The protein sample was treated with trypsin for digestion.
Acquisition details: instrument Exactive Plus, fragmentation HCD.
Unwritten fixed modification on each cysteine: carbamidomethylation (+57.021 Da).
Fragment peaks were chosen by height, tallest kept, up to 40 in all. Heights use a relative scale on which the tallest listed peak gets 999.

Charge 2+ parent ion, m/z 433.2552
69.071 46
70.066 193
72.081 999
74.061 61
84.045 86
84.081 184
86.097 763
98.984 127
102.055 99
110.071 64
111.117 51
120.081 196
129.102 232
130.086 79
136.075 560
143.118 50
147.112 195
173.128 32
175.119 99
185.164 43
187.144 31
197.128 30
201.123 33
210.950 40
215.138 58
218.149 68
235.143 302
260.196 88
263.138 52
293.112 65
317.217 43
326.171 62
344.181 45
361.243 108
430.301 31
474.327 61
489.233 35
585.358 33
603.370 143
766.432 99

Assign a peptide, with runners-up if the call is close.
VYEITLK
Estimated confidence: 99%
Next best: -

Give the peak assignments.
imm. V (72.081), imm. T (74.061), imm. E-H2O (84.045), imm. K-NH3 (84.081), imm. L/I (86.097), imm. E (102.055), y1-H2O (129.102), y1-NH3 (130.086), imm. Y (136.075), y1 (147.112), internal IT-CO (187.144), internal IT-H2O (197.128), internal IT (215.138), a2 (235.143), y2 (260.196), b2 (263.138), internal YE (293.112), internal EIT-H2O (326.171), internal EIT (344.181), y3 (361.243), y4 (474.327), y5-H2O (585.358), y5 (603.370), y6 (766.432)